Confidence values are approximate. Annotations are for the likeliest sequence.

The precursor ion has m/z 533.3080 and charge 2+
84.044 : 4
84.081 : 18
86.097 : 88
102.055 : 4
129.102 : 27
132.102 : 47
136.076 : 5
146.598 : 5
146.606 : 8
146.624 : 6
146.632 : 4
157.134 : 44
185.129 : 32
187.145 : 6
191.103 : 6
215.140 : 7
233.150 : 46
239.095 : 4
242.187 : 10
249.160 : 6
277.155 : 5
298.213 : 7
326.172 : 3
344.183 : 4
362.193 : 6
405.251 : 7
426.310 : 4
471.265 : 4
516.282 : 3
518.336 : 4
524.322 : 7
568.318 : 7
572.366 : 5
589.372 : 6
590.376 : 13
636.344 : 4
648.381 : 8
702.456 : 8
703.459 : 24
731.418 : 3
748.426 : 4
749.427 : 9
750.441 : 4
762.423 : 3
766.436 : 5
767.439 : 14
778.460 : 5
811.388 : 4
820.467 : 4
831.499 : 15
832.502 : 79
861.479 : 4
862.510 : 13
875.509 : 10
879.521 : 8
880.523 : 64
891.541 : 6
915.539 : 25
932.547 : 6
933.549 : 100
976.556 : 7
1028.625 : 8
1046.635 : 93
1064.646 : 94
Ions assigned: [(191.103, "y2"), (471.265, "b4"), (568.318, "b5"), (762.423, "b7"), (875.509, "b8"), (976.556, "b9"), (86.097, "imm L/I")]
First choice: LM(+15.99)LPPPPLTA
Estimated confidence: 60%
Could also be: KLRSYTLNA [15%]
More than one sequence is compatible with the scan.
Measured neutral mass: 1064.601 Da
Likely interfering peptide: AILKYIETL (2+, m/z 532.33): y1 132.102, b2 185.129, y2 233.150, b3 298.213, y3 362.193, b4 426.310, b5 589.372, b6 702.456, y6 766.436, b7 831.499, y7 879.521, b8 932.547

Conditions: Sample: Homo sapiens. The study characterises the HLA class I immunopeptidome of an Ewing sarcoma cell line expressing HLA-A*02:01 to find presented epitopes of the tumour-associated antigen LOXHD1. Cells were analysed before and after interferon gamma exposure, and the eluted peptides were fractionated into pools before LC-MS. Sample conditions: run type: fraction series; strain: SK-N-MC expressing HLA-A*02:01; material: cells; health: Ewing sarcoma; treatment: untreated; extract: HLA class I peptides (bb7.2 immunoprecipitation); fraction: 6. Note that the peptides were measured with no protease digestion. Acquired on Orbitrap Fusion.